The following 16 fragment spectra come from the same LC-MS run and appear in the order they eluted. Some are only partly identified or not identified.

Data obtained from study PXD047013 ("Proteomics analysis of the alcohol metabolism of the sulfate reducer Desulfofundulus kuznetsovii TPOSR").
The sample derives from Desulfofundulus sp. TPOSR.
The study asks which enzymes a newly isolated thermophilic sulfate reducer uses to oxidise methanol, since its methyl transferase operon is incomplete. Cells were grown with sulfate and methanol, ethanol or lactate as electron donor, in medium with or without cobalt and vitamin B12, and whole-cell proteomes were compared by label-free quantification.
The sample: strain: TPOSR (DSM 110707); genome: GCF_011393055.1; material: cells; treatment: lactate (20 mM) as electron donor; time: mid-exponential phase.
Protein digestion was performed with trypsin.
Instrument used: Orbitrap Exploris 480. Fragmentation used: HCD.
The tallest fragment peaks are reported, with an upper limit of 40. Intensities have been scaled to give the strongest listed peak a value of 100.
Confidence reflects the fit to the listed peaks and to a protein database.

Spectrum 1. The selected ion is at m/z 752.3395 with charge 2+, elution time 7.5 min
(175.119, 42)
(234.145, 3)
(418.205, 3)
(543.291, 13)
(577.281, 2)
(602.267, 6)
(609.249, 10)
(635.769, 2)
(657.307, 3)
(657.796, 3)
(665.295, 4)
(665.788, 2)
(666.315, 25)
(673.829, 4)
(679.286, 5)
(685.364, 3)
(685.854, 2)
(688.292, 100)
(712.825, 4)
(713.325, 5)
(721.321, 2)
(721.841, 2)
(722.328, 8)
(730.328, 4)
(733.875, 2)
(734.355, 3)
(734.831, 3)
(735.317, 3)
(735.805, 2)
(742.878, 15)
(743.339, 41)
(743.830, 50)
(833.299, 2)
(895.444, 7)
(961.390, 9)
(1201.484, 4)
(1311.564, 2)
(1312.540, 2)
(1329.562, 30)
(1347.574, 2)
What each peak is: no ion series assigned
Proposed sequence: none found

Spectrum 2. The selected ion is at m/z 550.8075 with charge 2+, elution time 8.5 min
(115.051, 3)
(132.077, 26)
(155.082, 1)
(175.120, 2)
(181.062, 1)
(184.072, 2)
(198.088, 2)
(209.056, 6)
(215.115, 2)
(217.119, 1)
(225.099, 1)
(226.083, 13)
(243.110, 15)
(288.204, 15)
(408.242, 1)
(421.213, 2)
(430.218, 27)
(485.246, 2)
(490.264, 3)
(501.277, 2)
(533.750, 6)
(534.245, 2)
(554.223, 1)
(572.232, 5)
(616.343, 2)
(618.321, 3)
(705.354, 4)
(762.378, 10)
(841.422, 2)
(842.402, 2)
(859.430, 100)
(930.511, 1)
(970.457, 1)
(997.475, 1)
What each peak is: y1 at 175.120; y2 at 288.204; y6^2 at 408.242; y7 at 930.511
Proposed sequence: GIDEIRELR, 0.55

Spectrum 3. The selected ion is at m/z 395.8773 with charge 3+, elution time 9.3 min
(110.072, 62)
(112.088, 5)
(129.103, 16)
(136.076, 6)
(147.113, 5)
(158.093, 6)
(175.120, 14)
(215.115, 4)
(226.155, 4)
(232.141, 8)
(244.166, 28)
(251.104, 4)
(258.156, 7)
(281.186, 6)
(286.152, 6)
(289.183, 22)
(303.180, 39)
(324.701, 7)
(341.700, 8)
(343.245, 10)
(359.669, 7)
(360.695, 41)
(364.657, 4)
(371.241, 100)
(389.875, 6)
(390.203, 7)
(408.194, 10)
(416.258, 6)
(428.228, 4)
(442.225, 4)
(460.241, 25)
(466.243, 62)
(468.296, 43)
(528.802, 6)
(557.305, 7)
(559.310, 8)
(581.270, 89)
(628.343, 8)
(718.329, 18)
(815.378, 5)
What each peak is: no ion series assigned
Proposed sequence: no confident match

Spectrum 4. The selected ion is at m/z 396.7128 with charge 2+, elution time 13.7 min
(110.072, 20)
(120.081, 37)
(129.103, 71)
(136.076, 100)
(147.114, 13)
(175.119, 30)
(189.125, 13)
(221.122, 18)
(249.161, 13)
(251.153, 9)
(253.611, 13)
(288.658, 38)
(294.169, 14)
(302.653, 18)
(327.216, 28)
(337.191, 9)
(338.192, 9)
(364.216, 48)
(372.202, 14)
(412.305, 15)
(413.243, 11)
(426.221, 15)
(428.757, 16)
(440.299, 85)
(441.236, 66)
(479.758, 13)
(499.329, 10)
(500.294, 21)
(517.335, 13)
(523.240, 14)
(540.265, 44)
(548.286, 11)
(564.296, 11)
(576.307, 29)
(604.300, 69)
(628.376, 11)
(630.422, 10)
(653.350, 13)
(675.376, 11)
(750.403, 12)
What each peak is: no ion series assigned
Proposed sequence: not identified
Several fragments fit a peptide of similar m/z: RGLLPLNHNR [z=3] - y1 at 175.119; b3 at 327.216; y3 at 426.221; b4 at 440.299; y4 at 540.265; y5 at 653.350; y6 at 750.403

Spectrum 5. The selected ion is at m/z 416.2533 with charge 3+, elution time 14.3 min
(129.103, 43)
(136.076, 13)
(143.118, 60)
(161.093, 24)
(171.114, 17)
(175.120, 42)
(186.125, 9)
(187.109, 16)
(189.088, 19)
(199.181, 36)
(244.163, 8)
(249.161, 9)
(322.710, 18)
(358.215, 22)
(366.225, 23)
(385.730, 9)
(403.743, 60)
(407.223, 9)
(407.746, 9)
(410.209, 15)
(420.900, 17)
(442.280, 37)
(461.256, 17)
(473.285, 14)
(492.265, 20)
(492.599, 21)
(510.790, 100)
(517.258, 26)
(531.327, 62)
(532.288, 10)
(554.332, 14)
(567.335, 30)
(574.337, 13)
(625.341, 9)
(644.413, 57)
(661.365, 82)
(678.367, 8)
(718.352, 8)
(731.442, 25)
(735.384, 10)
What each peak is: y1 at 175.120; y7^2 at 403.743; y8^2 at 461.256; y9^2 at 510.790; y10^2 at 567.335; a2 at 199.181
Proposed sequence: LIVDGRIHPAR, 0.85
Explained intensity: 27%
Order not fixed by the main ion series: G5-A10

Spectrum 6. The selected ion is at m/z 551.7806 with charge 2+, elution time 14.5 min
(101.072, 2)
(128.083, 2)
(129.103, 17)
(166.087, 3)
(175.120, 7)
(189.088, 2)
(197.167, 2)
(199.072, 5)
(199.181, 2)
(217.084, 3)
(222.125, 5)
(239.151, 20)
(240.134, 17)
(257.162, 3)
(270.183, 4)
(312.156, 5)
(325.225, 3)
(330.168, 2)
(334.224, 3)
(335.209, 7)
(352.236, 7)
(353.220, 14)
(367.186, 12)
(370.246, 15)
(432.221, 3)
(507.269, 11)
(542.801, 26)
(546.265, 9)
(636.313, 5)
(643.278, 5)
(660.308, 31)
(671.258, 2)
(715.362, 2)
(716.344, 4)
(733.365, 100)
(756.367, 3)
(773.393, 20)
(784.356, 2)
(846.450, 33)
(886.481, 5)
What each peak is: y1 at 175.120; y6 at 773.393; y7 at 886.481; b2 at 217.084; b3 at 330.168; y6-NH3 at 756.367; b2-H2O at 199.072; b3-H2O at 312.156; a2 at 189.088; immonium Q at 101.072
Proposed sequence: SEIQNNLER, 0.50

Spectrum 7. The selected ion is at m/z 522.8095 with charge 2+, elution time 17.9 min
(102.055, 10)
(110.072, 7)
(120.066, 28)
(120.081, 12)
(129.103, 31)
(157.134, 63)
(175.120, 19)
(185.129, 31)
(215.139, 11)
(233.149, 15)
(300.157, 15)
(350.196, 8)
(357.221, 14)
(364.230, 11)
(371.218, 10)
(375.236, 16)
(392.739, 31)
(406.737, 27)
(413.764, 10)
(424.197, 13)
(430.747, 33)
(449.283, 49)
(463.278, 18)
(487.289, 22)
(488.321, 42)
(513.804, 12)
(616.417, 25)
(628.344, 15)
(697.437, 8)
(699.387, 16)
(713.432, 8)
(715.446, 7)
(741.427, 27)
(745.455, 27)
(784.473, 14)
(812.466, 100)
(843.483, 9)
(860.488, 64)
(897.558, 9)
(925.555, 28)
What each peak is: y1 at 175.120; y3 at 375.236; y5 at 616.417; y6 at 745.455; b3 at 300.157; y3-H2O at 357.221; y6-H2O^2 at 364.230; prec-H2O^2 at 513.804; immonium E at 102.055
Proposed sequence: VAEEIKSLR, 0.60

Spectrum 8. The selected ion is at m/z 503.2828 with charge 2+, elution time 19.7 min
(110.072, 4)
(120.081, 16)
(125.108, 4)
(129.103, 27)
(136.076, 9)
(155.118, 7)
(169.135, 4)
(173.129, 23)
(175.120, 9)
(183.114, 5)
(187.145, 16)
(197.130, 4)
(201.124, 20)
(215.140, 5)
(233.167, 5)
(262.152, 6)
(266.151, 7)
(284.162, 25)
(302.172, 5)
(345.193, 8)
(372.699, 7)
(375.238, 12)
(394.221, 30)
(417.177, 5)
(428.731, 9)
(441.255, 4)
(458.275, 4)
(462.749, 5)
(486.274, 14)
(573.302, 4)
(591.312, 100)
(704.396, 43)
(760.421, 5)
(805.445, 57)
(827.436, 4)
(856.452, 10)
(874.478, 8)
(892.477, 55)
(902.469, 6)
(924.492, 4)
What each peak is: y1 at 175.120; y2 at 262.152; y3 at 375.238; y5 at 591.312; y6 at 704.396; y7 at 805.445; y8 at 892.477; b2 at 201.124; b3 at 302.172; y4-H2O at 486.274; y5-H2O at 573.302; y7-H2O^2 at 394.221; b2-H2O at 183.114; b3-H2O at 284.162; a2 at 173.129; int TL-CO at 187.145; int TL-H2O at 197.130; int TL at 215.140
Proposed sequence: LSTLSEISR, 0.98
Explained intensity: 73%
Order not fixed by the main ion series: S5-E6

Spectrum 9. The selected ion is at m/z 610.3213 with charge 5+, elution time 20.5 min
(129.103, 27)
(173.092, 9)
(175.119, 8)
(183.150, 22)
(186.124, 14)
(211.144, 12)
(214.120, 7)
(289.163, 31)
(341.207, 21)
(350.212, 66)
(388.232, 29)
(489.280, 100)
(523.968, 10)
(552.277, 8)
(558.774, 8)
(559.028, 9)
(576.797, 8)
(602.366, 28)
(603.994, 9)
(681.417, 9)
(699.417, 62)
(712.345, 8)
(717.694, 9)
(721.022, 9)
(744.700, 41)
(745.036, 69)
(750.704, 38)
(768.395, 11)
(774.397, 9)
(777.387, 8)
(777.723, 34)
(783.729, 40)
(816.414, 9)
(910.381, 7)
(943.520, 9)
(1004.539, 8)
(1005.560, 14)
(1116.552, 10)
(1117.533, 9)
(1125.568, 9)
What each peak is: no ion series assigned
Proposed sequence: unidentified

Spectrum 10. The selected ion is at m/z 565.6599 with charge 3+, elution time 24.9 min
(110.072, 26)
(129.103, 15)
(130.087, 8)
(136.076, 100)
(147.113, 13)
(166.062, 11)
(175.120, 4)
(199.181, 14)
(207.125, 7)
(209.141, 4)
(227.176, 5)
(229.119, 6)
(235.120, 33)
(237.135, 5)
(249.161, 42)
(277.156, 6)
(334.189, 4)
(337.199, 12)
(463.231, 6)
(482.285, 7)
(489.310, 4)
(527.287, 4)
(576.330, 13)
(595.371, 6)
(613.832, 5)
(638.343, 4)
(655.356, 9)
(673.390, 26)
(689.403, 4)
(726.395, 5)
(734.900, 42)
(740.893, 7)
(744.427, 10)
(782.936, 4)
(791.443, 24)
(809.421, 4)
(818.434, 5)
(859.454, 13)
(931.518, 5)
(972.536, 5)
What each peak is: no ion series assigned
Proposed sequence: none found

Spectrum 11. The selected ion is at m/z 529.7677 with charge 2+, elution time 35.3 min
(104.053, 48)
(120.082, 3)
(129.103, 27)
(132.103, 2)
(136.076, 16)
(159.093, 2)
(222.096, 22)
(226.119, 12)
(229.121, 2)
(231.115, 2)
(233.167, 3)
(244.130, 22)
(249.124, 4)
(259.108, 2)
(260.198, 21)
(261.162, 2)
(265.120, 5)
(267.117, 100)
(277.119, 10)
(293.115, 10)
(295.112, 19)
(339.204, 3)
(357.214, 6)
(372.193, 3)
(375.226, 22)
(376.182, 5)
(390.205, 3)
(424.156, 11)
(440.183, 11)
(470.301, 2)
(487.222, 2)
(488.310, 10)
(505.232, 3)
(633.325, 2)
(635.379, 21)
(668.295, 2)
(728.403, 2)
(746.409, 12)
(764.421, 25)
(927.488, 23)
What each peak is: no ion series assigned
Proposed sequence: not identified

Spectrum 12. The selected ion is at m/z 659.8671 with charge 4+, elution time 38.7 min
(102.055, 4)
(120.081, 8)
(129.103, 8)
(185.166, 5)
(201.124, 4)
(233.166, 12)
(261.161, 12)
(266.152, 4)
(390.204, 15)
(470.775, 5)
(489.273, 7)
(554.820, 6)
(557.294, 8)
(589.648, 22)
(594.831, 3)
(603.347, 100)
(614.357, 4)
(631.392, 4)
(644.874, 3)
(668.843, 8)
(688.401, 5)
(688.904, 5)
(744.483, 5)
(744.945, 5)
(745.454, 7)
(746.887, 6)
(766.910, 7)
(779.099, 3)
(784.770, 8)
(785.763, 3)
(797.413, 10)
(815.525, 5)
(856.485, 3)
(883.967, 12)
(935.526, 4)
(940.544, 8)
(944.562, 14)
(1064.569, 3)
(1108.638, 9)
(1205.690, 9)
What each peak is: no ion series assigned
Proposed sequence: unassigned

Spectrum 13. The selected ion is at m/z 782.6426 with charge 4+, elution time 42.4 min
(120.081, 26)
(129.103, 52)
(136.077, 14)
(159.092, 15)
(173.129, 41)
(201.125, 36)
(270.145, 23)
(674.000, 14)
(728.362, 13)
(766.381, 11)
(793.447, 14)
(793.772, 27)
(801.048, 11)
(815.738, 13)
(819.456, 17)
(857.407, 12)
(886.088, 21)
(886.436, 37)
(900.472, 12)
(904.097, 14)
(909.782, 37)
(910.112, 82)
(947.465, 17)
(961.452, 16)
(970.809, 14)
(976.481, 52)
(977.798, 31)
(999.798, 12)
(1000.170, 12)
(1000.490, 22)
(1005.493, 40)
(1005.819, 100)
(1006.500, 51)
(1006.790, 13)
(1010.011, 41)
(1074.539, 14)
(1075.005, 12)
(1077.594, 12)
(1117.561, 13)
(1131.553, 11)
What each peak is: no ion series assigned
Proposed sequence: no reliable match

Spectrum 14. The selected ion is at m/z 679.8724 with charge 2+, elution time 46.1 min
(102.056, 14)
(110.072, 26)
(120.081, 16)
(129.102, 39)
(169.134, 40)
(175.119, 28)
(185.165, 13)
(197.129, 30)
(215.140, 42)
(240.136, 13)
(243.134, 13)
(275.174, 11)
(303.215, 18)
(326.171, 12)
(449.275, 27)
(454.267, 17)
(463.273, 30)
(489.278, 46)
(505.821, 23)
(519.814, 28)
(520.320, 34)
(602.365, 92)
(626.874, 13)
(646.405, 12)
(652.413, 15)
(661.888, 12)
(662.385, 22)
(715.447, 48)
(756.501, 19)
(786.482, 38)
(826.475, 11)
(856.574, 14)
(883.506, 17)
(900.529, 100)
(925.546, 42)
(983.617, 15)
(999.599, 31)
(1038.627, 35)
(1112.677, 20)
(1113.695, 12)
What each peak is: no ion series assigned
Proposed sequence: unidentified

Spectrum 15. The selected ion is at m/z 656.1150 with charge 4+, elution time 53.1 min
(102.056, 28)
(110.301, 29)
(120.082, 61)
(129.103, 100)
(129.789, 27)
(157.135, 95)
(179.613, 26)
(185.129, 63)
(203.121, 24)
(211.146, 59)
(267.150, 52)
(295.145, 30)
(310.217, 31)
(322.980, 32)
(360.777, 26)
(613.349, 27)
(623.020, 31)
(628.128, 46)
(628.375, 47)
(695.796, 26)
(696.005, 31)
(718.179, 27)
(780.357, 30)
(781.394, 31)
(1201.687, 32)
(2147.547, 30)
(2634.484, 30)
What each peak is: no ion series assigned
Proposed sequence: no confident match

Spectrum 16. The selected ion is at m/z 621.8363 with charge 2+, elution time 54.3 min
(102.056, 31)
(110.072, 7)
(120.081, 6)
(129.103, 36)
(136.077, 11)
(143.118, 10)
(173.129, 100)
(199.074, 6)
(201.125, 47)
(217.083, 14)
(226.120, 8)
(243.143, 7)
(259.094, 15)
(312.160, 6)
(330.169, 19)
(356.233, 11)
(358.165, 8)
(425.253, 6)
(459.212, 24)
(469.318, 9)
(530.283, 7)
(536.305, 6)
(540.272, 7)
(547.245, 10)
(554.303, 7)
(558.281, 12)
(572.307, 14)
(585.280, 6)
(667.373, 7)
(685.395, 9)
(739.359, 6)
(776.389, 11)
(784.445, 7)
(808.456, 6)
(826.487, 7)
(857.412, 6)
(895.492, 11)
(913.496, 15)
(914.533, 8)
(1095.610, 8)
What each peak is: no ion series assigned
Proposed sequence: unidentified